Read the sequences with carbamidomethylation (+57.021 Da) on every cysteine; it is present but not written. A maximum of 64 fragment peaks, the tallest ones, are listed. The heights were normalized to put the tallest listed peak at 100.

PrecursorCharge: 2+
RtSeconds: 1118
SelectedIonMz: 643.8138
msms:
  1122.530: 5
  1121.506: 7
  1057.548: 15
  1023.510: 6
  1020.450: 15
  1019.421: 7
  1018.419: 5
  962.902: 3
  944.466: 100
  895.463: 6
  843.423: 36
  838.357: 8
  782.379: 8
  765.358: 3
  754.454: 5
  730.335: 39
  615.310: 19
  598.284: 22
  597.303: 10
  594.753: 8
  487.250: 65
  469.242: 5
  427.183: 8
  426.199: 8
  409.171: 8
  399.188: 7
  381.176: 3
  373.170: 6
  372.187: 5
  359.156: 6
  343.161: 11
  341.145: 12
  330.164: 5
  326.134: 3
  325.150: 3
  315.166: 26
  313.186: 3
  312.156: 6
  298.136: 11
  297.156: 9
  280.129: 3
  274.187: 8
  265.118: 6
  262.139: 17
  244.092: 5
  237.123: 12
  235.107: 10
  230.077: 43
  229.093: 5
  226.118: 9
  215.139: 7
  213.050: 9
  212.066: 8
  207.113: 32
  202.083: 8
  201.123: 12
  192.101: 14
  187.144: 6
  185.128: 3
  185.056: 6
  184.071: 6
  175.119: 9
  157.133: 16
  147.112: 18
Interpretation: NN(+0.98)LTLDQPQDK
How sure: 0.60
Other possibilities: N(+0.98)NLTLDQPQDK (confidence 0.35)
These differ only in where the modification sits.
Ion assignments for the first candidate: 147.112: y1 +K; 262.139: y2 +D; 487.250: y4 +PQ; 615.310: y5 +Q; 730.335: y6 +D; 843.423: y7 +L; 944.466: y8 +T; 1057.548: y9 +L; 230.077: b2 +NN(+0.98); 343.161: b3 +L; 372.187: y3-H2O; 373.170: y3-NH3; 469.242: y4-H2O; 597.303: y5-H2O; 598.284: y5-NH3; 212.066: b2-H2O; 213.050: b2-NH3; 325.150: b3-H2O; 326.134: b3-NH3; 426.199: b4-H2O; 427.183: b4-NH3; 202.083: a2; 315.166: a3; 187.144: internal LT-CO; 215.139: internal LT; 226.118: internal QP; 244.092: internal DQ; 312.156: internal N(+0.98)LT-H2O; 330.164: internal N(+0.98)LT; 341.145: internal DQP

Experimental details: Source organism: Homo sapiens. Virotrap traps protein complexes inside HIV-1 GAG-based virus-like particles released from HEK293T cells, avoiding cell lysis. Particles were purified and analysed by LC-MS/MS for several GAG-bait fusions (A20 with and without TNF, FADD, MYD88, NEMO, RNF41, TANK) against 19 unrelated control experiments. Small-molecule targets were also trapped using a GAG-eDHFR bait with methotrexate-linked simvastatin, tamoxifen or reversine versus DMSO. Experimental condition: strain: HEK293T; material: virus-like particles; genotype: GAG-TANK bait. Digestion: trypsin. The peptide ions were fragmented by HCD.